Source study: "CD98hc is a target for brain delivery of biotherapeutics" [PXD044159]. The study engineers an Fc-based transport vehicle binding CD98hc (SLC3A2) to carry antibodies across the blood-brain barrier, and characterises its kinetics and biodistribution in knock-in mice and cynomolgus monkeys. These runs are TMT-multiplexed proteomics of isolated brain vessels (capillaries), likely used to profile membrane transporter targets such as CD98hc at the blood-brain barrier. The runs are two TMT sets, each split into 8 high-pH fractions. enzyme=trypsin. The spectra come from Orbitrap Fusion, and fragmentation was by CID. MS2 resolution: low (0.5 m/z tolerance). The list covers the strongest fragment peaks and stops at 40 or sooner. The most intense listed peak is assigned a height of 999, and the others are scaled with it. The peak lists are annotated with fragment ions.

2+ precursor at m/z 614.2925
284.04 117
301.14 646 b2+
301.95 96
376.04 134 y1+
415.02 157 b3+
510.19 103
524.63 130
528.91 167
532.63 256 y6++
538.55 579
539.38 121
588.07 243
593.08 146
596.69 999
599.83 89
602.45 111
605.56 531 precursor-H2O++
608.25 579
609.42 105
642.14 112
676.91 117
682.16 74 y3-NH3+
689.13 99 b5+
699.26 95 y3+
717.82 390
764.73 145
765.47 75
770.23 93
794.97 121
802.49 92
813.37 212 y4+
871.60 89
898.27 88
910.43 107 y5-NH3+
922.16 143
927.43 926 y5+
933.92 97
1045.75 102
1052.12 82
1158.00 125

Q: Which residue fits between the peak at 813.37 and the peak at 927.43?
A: Gap of 114.06 observed, consistent with residue mass 114.04 for asparagine (N).

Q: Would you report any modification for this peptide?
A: Yes, specifically carbamidomethylation on C5 and a TMT 6/10/11-plex tag on K7.

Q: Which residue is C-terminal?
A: It is lysine (K).

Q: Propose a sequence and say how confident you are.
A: YHNNC(cam)YK(tmt) (0.99)